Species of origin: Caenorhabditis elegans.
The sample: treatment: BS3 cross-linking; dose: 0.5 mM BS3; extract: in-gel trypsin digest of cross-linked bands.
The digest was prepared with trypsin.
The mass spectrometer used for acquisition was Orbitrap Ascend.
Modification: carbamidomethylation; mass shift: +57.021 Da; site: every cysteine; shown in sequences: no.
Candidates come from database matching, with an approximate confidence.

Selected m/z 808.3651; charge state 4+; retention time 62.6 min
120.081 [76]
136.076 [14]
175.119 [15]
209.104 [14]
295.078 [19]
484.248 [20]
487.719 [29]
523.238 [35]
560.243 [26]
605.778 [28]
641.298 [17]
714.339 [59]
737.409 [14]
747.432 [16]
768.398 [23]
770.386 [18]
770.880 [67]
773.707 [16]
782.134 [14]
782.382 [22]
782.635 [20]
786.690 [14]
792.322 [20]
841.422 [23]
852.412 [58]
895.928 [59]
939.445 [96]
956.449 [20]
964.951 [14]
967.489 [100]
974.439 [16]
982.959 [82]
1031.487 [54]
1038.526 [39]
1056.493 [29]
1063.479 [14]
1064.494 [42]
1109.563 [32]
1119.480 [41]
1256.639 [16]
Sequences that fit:
- M(+15.99)STLHALADM(+31.99)FSSSYLSQSLCDTFASRR | very low, 35%
- something else | medium, 65%
Neutral mass: 3229.431 Da
Assignments:
imm(F)	120.08
imm(Y)	136.08
y1	175.12
internal HA	209.10
b10++	560.24
y12++	714.34
y6	737.41
b7	770.39
y13++	770.88
b8	841.42
y14++	852.41
y15++	895.93
y16++	939.45
b9	956.45
y17-NH3++	974.44
y17++	982.96
y18++	1056.49
b10	1119.48